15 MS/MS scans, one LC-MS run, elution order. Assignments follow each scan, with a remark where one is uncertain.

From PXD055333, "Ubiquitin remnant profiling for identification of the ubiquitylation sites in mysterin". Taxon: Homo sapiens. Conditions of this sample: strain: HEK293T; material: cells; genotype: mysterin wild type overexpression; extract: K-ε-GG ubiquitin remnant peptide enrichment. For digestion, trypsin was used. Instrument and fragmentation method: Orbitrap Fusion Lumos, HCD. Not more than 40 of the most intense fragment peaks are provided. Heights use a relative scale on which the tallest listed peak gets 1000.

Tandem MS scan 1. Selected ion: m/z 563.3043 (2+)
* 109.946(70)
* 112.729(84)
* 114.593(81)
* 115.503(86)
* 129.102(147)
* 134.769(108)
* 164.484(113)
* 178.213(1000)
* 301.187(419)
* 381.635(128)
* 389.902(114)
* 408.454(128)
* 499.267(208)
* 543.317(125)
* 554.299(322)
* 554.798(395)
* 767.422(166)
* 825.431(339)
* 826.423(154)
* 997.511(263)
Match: KTESHK[+114.0429]PGK
Certainty: 99%
Calculated mass: 1124.5938 Da; From protein: Histone H2A type 2-B (H2AC21, Q8IUE6); Position in protein: 120-128; Taxon: Homo sapiens; Stretches of unproven order: T2-E3, S4-H5, P7-K9
Fragment assignments:
* 109.946(70) = unknown
* 112.729(84) = unknown
* 114.593(81) = unknown
* 115.503(86) = unknown
* 129.102(147) = y1-18
* 134.769(108) = unknown
* 164.484(113) = unknown
* 178.213(1000) = unknown
* 301.187(419) = y3
* 381.635(128) = unknown
* 389.902(114) = unknown
* 408.454(128) = unknown
* 499.267(208) = y8^2
* 543.317(125) = y4
* 554.299(322) = prec-18^2
* 554.798(395) = prec-17^2
* 767.422(166) = y6
* 825.431(339) = b6
* 826.423(154) = unknown
* 997.511(263) = y8

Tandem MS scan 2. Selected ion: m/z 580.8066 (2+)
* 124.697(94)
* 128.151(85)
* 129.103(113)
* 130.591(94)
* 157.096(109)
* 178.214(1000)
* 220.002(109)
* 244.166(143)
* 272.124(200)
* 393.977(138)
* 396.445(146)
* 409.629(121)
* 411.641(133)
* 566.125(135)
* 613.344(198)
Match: GVDYIHSK[+114.0429]K
Certainty: 85%
Calculated mass: 1159.5986 Da; From protein: Interferon-induced, double-stranded RNA-activated protein kinase (EIF2AK2, P19525); Position in protein: 401-409; Taxon: Homo sapiens; Stretches of unproven order: G1-V2, Y4-I5, H6-K9
Fragment assignments:
* 124.697(94) = unknown
* 128.151(85) = unknown
* 129.103(113) = a2
* 130.591(94) = unknown
* 157.096(109) = b2
* 178.214(1000) = unknown
* 220.002(109) = unknown
* 244.166(143) = unknown
* 272.124(200) = b3
* 393.977(138) = unknown
* 396.445(146) = unknown
* 409.629(121) = unknown
* 411.641(133) = unknown
* 566.125(135) = unknown
* 613.344(198) = y4

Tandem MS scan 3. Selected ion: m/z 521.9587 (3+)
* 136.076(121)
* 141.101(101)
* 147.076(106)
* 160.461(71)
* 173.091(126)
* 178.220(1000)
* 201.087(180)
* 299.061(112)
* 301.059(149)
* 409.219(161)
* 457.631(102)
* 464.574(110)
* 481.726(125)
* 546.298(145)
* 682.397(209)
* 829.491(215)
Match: AEVANHLAVLEK[+114.0429]R
Certainty: 90%
Calculated mass: 1562.8529 Da; From protein: High affinity cGMP-specific 3',5'-cyclic phosphodiesterase 9A (PDE9A, O76083); Position in protein: 175-187; Taxon: Homo sapiens; Stretches of unproven order: A1-E2, V3-L7, A8-L10, E11-R13
Fragment assignments:
* 136.076(121) = unknown
* 141.101(101) = unknown
* 147.076(106) = unknown
* 160.461(71) = unknown
* 173.091(126) = a2
* 178.220(1000) = unknown
* 201.087(180) = b2
* 299.061(112) = unknown
* 301.059(149) = unknown
* 409.219(161) = unknown
* 457.631(102) = unknown
* 464.574(110) = unknown
* 481.726(125) = unknown
* 546.298(145) = y3
* 682.397(209) = y11^2
* 829.491(215) = y6

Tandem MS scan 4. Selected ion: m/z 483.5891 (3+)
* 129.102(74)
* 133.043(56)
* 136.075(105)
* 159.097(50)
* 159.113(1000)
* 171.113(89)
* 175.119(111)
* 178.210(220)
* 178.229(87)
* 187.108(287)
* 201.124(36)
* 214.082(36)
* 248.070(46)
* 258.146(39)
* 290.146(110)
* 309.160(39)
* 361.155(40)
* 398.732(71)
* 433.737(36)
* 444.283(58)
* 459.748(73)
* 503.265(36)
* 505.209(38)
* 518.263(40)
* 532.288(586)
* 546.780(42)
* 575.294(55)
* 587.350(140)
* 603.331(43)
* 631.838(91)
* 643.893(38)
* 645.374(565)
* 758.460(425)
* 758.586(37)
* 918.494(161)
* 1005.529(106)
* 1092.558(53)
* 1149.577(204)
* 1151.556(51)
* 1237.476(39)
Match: SVIGSSC[+57.0215]LIK[+114.0429]DR
Certainty: 99%
Calculated mass: 1447.7453 Da; From protein: Translation initiation factor eIF2B subunit gamma (EIF2B3, Q9NR50); Position in protein: 373-384; Taxon: Homo sapiens; Stretches of unproven order: S1-V2
Fragment assignments:
* 129.102(74) = unknown
* 133.043(56) = imm C(cam)
* 136.075(105) = unknown
* 159.097(50) = unknown
* 159.113(1000) = a2
* 171.113(89) = internal-IG
* 175.119(111) = y1
* 178.210(220) = unknown
* 178.229(87) = unknown
* 187.108(287) = b2
* 201.124(36) = unknown
* 214.082(36) = unknown
* 248.070(46) = internal-SC[+57.0215]
* 258.146(39) = internal-IGS
* 290.146(110) = y2
* 309.160(39) = unknown
* 361.155(40) = internal-SC[+57.0215]L
* 398.732(71) = unknown
* 433.737(36) = unknown
* 444.283(58) = unknown
* 459.748(73) = y6^2
* 503.265(36) = y7^2
* 505.209(38) = unknown
* 518.263(40) = unknown
* 532.288(586) = y3
* 546.780(42) = y8^2
* 575.294(55) = y9^2
* 587.350(140) = unknown
* 603.331(43) = unknown
* 631.838(91) = y10^2
* 643.893(38) = unknown
* 645.374(565) = y4
* 758.460(425) = y5
* 758.586(37) = unknown
* 918.494(161) = y6
* 1005.529(106) = y7
* 1092.558(53) = y8
* 1149.577(204) = y9
* 1151.556(51) = unknown
* 1237.476(39) = unknown

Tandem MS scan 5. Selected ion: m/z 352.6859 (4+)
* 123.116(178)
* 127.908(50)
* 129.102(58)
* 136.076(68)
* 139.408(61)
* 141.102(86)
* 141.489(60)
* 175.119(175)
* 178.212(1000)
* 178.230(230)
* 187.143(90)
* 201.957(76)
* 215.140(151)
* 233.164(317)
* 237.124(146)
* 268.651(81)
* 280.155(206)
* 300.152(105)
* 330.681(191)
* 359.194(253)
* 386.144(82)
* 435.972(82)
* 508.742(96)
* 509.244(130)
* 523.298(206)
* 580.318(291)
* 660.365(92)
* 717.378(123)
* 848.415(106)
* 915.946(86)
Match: LFLEGMHYK[+114.0429]R
Certainty: 90%
Calculated mass: 1406.7129 Da; From protein: Rab5 GDP/GTP exchange factor (RABGEF1, Q9UJ41); Position in protein: 162-171; Taxon: Homo sapiens; Stretches of unproven order: L1-G5, Y8-K9
Fragment assignments:
* 123.116(178) = unknown
* 127.908(50) = unknown
* 129.102(58) = unknown
* 136.076(68) = imm Y
* 139.408(61) = unknown
* 141.102(86) = unknown
* 141.489(60) = unknown
* 175.119(175) = y1
* 178.212(1000) = unknown
* 178.230(230) = unknown
* 187.143(90) = unknown
* 201.957(76) = unknown
* 215.140(151) = unknown
* 233.164(317) = a2
* 237.124(146) = unknown
* 268.651(81) = unknown
* 280.155(206) = unknown
* 300.152(105) = unknown
* 330.681(191) = unknown
* 359.194(253) = y4^2
* 386.144(82) = unknown
* 435.972(82) = unknown
* 508.742(96) = y7-18^2
* 509.244(130) = unknown
* 523.298(206) = unknown
* 580.318(291) = y3
* 660.365(92) = unknown
* 717.378(123) = y4
* 848.415(106) = y5
* 915.946(86) = unknown

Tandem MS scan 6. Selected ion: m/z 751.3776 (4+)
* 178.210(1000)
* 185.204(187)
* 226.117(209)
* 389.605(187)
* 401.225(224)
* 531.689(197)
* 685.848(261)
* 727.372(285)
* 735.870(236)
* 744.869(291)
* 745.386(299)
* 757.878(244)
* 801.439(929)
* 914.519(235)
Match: TSK[+114.0429]VRPSTGNSASTPQSQC[+57.0215]LPSEIEVK
Certainty: 60%
Fragment assignments:
* 178.210(1000) = unknown
* 185.204(187) = unknown
* 226.117(209) = internal-PQ
* 389.605(187) = unknown
* 401.225(224) = y7^2
* 531.689(197) = unknown
* 685.848(261) = b13-17^2
* 727.372(285) = unknown
* 735.870(236) = b14-18^2
* 744.869(291) = b14^2
* 745.386(299) = unknown
* 757.878(244) = y13^2
* 801.439(929) = y7
* 914.519(235) = y8

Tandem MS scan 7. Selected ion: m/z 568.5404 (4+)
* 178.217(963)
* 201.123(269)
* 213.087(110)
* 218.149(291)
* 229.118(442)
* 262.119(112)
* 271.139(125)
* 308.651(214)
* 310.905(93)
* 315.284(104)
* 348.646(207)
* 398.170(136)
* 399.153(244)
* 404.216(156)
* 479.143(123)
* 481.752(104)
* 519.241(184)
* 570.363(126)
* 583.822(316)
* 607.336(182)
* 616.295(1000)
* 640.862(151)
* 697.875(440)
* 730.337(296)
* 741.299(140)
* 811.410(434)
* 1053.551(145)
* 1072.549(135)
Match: VELK[+114.0429]GTVRPANDFNPDADAK
Certainty: 90%
Calculated mass: 2270.1291 Da; From protein: Annexin A6 (ANXA6, P08133); Position in protein: 351-370; Taxon: Homo sapiens; Stretches of unproven order: V1-E2, L3-D12, A17-D18, A19-K20
Fragment assignments:
* 178.217(963) = unknown
* 201.123(269) = a2
* 213.087(110) = internal-PD
* 218.149(291) = y2
* 229.118(442) = b2
* 262.119(112) = internal-FN
* 271.139(125) = unknown
* 308.651(214) = y6^2
* 310.905(93) = unknown
* 315.284(104) = unknown
* 348.646(207) = unknown
* 398.170(136) = internal-PAND
* 399.153(244) = internal-PDAD
* 404.216(156) = y4
* 479.143(123) = unknown
* 481.752(104) = unknown
* 519.241(184) = y5
* 570.363(126) = unknown
* 583.822(316) = unknown
* 607.336(182) = unknown
* 616.295(1000) = y6
* 640.862(151) = unknown
* 697.875(440) = b12^2
* 730.337(296) = y7
* 741.299(140) = unknown
* 811.410(434) = unknown
* 1053.551(145) = unknown
* 1072.549(135) = unknown

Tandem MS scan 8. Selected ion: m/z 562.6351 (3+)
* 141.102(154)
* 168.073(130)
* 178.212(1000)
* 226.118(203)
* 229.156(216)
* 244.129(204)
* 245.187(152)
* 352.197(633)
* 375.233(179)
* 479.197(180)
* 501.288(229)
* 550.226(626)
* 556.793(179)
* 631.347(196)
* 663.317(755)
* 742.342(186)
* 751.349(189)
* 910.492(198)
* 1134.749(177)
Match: DKPLK[+114.0429]DVIIADC[+57.0215]GK
Certainty: 85%
Calculated mass: 1684.8818 Da; From protein: Peptidyl-prolyl cis-trans isomerase B (PPIB, P23284); Position in protein: 191-204; Taxon: Homo sapiens; Stretches of unproven order: D1-K2, P3-V7, D11-K14
Fragment assignments:
* 141.102(154) = unknown
* 168.073(130) = unknown
* 178.212(1000) = unknown
* 226.118(203) = b2-18
* 229.156(216) = unknown
* 244.129(204) = b2
* 245.187(152) = unknown
* 352.197(633) = unknown
* 375.233(179) = unknown
* 479.197(180) = y4
* 501.288(229) = unknown
* 550.226(626) = y5
* 556.793(179) = unknown
* 631.347(196) = unknown
* 663.317(755) = y6
* 742.342(186) = unknown
* 751.349(189) = unknown
* 910.492(198) = b7
* 1134.749(177) = unknown

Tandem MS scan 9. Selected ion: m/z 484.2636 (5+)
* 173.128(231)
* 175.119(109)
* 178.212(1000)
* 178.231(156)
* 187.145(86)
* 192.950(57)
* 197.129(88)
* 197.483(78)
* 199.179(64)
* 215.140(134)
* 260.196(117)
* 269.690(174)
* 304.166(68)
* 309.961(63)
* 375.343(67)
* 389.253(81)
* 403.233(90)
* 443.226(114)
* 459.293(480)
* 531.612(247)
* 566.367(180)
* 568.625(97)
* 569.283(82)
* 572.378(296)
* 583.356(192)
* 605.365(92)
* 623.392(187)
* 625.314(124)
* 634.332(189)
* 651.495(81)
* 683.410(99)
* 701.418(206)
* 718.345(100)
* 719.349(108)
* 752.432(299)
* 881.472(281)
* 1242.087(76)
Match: AK[+114.0429]GVLLEPFVHQVGGHSC[+57.0215]VLR
Certainty: 90%
Calculated mass: 2416.2798 Da; From protein: Inositol hexakisphosphate kinase 2 (IP6K2, Q9UHH9); Position in protein: 14-34; Taxon: Homo sapiens; Stretches of unproven order: A1-L5, L6-E7, P8-V10, H11-V13, G14-H16, S17-L20
Fragment assignments:
* 173.128(231) = unknown
* 175.119(109) = y1
* 178.212(1000) = unknown
* 178.231(156) = unknown
* 187.145(86) = unknown
* 192.950(57) = unknown
* 197.129(88) = unknown
* 197.483(78) = unknown
* 199.179(64) = unknown
* 215.140(134) = unknown
* 260.196(117) = unknown
* 269.690(174) = unknown
* 304.166(68) = unknown
* 309.961(63) = unknown
* 375.343(67) = unknown
* 389.253(81) = unknown
* 403.233(90) = unknown
* 443.226(114) = y8^2
* 459.293(480) = unknown
* 531.612(247) = y14^3
* 566.367(180) = unknown
* 568.625(97) = unknown
* 569.283(82) = unknown
* 572.378(296) = unknown
* 583.356(192) = b5
* 605.365(92) = unknown
* 623.392(187) = unknown
* 625.314(124) = y11^2
* 634.332(189) = y5
* 651.495(81) = unknown
* 683.410(99) = unknown
* 701.418(206) = unknown
* 718.345(100) = unknown
* 719.349(108) = unknown
* 752.432(299) = unknown
* 881.472(281) = unknown
* 1242.087(76) = unknown

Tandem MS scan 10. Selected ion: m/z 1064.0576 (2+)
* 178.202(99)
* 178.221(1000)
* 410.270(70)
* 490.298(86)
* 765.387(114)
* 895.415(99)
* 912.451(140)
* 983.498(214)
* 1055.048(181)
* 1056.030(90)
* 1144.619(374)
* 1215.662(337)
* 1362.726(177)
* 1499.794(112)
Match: VSLDVNHFAPDELTVK[+114.0429]TK
Certainty: 90%
Calculated mass: 2126.1008 Da; From protein: Heat shock protein beta-1 (HSPB1, P04792); Position in protein: 97-114; Taxon: Homo sapiens; Stretches of unproven order: V1-N6, P10-V15, K16-K18
Fragment assignments:
* 178.202(99) = unknown
* 178.221(1000) = unknown
* 410.270(70) = unknown
* 490.298(86) = y3
* 765.387(114) = b7
* 895.415(99) = b8-17
* 912.451(140) = b8
* 983.498(214) = b9
* 1055.048(181) = prec-18^2
* 1056.030(90) = unknown
* 1144.619(374) = y9
* 1215.662(337) = y10
* 1362.726(177) = y11
* 1499.794(112) = y12

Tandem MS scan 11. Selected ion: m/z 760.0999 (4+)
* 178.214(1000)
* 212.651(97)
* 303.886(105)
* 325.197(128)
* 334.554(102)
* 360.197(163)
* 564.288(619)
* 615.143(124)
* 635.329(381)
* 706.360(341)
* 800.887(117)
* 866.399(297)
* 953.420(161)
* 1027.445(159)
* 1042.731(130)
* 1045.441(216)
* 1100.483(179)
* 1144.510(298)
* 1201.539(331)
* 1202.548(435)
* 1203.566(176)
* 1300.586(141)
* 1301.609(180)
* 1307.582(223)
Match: AKEEQQDDTVYMGK[+114.0429]VTFSC[+57.0215]AAGFGQR
Certainty: 90%
Calculated mass: 3036.3706 Da; From protein: Dynactin subunit 1 (DCTN1, Q14203); Position in protein: 1234-1259; Taxon: Homo sapiens; Stretches of unproven order: A1-T9, M12-K14, G22-F23, G24-R26
Fragment assignments:
* 178.214(1000) = unknown
* 212.651(97) = unknown
* 303.886(105) = unknown
* 325.197(128) = unknown
* 334.554(102) = unknown
* 360.197(163) = y3
* 564.288(619) = y5
* 615.143(124) = unknown
* 635.329(381) = y6
* 706.360(341) = y7
* 800.887(117) = unknown
* 866.399(297) = y8
* 953.420(161) = y9
* 1027.445(159) = b9-18
* 1042.731(130) = unknown
* 1045.441(216) = b9
* 1100.483(179) = y10
* 1144.510(298) = b10
* 1201.539(331) = y11
* 1202.548(435) = y11+i
* 1203.566(176) = unknown
* 1300.586(141) = y12
* 1301.609(180) = unknown
* 1307.582(223) = b11

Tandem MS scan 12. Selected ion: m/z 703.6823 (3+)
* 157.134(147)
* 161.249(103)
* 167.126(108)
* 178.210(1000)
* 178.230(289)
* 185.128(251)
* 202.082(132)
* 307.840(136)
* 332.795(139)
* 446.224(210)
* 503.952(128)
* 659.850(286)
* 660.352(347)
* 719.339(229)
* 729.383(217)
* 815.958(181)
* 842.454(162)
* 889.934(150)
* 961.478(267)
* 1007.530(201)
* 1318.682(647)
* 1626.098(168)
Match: IAEESNFPFIK[+114.0429]IC[+57.0215]SPDK
Certainty: 90%
Calculated mass: 2108.0248 Da; From protein: Vesicle-fusing ATPase (NSF, P46459); Position in protein: 556-572; Taxon: Homo sapiens; Stretches of unproven order: I1-A2, E3-F7, P8-I10, I12-C13, S14-K17
Fragment assignments:
* 157.134(147) = a2
* 161.249(103) = unknown
* 167.126(108) = unknown
* 178.210(1000) = unknown
* 178.230(289) = unknown
* 185.128(251) = b2
* 202.082(132) = unknown
* 307.840(136) = unknown
* 332.795(139) = unknown
* 446.224(210) = y4
* 503.952(128) = unknown
* 659.850(286) = y10^2
* 660.352(347) = y10^2+i
* 719.339(229) = y6
* 729.383(217) = unknown
* 815.958(181) = unknown
* 842.454(162) = unknown
* 889.934(150) = unknown
* 961.478(267) = y7
* 1007.530(201) = unknown
* 1318.682(647) = y10
* 1626.098(168) = unknown

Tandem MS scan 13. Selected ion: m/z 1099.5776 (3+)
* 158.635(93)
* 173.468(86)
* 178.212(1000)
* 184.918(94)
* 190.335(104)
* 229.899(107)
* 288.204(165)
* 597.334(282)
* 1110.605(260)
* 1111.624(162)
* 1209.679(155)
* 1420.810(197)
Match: AQFLIQEEFNK[+114.0429]ETGQPLVGIETLPPDLR
Certainty: 60%
Fragment assignments:
* 158.635(93) = unknown
* 173.468(86) = unknown
* 178.212(1000) = unknown
* 184.918(94) = unknown
* 190.335(104) = unknown
* 229.899(107) = unknown
* 288.204(165) = y2
* 597.334(282) = y5
* 1110.605(260) = y10
* 1111.624(162) = unknown
* 1209.679(155) = y11
* 1420.810(197) = unknown

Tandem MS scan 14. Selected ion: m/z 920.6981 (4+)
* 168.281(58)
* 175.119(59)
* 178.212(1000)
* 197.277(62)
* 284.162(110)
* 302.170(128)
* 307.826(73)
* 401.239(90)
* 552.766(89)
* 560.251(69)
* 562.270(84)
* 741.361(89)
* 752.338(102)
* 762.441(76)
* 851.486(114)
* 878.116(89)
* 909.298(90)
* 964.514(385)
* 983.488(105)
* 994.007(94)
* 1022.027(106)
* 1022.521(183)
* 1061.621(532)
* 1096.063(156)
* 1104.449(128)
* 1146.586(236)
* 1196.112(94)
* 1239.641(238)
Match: STLVC[+57.0215]PDC[+57.0215]GNVSVTFDPFC[+57.0215]YLSVPLPISHK[+114.0429]R
Certainty: 90%
Calculated mass: 3678.7633 Da; From protein: Ubiquitin carboxyl-terminal hydrolase 11 (USP11, P51784); Position in protein: 464-494; Taxon: Homo sapiens; Stretches of unproven order: S1-L3, C5-N10, V11-F15, P17-C19, Y20-V23, P24-L25, P26-K30
Fragment assignments:
* 168.281(58) = unknown
* 175.119(59) = y1
* 178.212(1000) = unknown
* 197.277(62) = unknown
* 284.162(110) = b3-18
* 302.170(128) = b3
* 307.826(73) = unknown
* 401.239(90) = b4
* 552.766(89) = unknown
* 560.251(69) = unknown
* 562.270(84) = unknown
* 741.361(89) = unknown
* 752.338(102) = unknown
* 762.441(76) = y12^2
* 851.486(114) = y6
* 878.116(89) = unknown
* 909.298(90) = unknown
* 964.514(385) = y15^2
* 983.488(105) = unknown
* 994.007(94) = unknown
* 1022.027(106) = y16^2
* 1022.521(183) = y16^2+i
* 1061.621(532) = y8
* 1096.063(156) = unknown
* 1104.449(128) = b10
* 1146.586(236) = unknown
* 1196.112(94) = unknown
* 1239.641(238) = unknown

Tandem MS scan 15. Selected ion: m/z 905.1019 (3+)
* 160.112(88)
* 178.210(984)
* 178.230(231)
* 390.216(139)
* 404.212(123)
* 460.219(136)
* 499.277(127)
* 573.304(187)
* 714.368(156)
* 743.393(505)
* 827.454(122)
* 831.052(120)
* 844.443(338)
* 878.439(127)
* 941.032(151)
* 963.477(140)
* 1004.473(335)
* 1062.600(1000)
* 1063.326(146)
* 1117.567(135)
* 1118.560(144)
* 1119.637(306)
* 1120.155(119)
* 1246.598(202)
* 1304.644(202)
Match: DVK[+114.0429]FPLMLDMYELC[+57.0215]TPELQEK
Certainty: 90%
Calculated mass: 2712.2849 Da; From protein: Ubiquitin carboxyl-terminal hydrolase 14 (USP14, P54578); Position in protein: 346-366; Taxon: Homo sapiens; Stretches of unproven order: D1-M10, P16-L18, Q19-K21
Fragment assignments:
* 160.112(88) = unknown
* 178.210(984) = unknown
* 178.230(231) = unknown
* 390.216(139) = unknown
* 404.212(123) = y3
* 460.219(136) = unknown
* 499.277(127) = unknown
* 573.304(187) = unknown
* 714.368(156) = unknown
* 743.393(505) = y6
* 827.454(122) = unknown
* 831.052(120) = unknown
* 844.443(338) = y7
* 878.439(127) = unknown
* 941.032(151) = unknown
* 963.477(140) = unknown
* 1004.473(335) = y8
* 1062.600(1000) = unknown
* 1063.326(146) = unknown
* 1117.567(135) = y9
* 1118.560(144) = y9+i
* 1119.637(306) = unknown
* 1120.155(119) = unknown
* 1246.598(202) = y10
* 1304.644(202) = b10